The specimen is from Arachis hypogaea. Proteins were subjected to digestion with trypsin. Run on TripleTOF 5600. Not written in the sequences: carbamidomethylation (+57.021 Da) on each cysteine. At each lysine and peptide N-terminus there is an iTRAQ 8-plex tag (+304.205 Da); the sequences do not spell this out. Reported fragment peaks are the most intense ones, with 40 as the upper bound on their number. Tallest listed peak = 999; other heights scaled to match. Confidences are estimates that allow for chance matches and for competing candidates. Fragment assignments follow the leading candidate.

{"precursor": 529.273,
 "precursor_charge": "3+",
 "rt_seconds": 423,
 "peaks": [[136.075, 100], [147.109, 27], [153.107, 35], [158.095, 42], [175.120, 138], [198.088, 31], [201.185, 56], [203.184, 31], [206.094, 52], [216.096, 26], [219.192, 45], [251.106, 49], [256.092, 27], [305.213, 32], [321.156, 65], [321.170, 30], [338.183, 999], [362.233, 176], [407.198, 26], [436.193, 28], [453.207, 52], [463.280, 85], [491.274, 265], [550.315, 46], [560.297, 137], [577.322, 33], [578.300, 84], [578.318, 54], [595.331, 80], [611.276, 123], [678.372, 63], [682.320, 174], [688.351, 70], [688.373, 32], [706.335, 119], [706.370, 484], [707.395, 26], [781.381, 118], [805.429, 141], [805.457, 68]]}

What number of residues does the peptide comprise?
Its length is 12 residues.

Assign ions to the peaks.
136.075 [immonium Y]; 158.095 [y1-NH3]; 175.120 [y1]; 198.088 [internal-SQ-H2O]; 216.096 [internal-SQ]; 305.213 [intact tag]; 321.156 [y2-NH3]; 338.183 [y2]; 362.233 [b1]; 453.207 [y3]; 463.280 [a2]; 491.274 [b2]; 550.315 [a3]; 560.297 [b3-H2O]; 578.300 [b3]; 611.276 [y5]; 678.372 [a4]; 682.320 [y6]; 688.351 [b4-H2O]; 706.370 [b4]; 781.381 [y7]; 805.429 [b5]

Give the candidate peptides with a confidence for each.
GESQVVAGTN[Deamidated]YR
Match probability: 0.99
Competing matches: n/a

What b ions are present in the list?
b1, b2, b3, b4 and b5.

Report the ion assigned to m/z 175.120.
The peak at m/z 175.120 is y1: the last residue (R), charge 1+.